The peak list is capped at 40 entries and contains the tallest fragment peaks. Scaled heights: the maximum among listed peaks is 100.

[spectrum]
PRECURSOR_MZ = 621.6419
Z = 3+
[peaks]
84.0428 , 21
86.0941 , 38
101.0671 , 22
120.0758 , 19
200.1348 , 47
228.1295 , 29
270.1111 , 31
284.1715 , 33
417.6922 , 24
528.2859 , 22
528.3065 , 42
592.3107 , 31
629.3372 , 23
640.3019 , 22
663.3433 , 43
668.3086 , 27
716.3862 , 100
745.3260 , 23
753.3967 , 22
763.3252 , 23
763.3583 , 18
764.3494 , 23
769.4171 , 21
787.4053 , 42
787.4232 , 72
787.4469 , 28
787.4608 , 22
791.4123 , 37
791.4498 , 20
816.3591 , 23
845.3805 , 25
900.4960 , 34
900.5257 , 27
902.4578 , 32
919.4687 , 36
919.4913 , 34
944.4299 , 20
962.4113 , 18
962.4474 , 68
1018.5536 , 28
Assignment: NITGTDDQVQQAMNSLK
Match probability: 90%
Chemical formula: C75H127N23O30S
Monoisotopic mass: 1861.8840 Da
Precursor mass error: +10.7 ppm
Share of listed intensity explained: 21%
Cleavages seen: 5 of 16
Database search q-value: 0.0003
Neutral mass: 1861.904 Da
Identified fragments:
592.3107  y5
663.3433  y6
791.4123  y7
919.4687  y8
1018.5536  y9
944.4299  b9
902.4578  y8-NH3
86.0941  imm. L/I

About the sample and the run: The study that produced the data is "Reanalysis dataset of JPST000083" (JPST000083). Sample organism: Homo sapiens. Deep proteome profiling of a human induced pluripotent stem cell line by single-shot LC-MS/MS on a two-meter monolithic silica C18 capillary column without prefractionation. there are no experimental groups. Sample conditions: strain: 414C2 induced pluripotent stem cell line; material: cells. Proteolysis: trypsin. Spectra from TripleTOF 5600.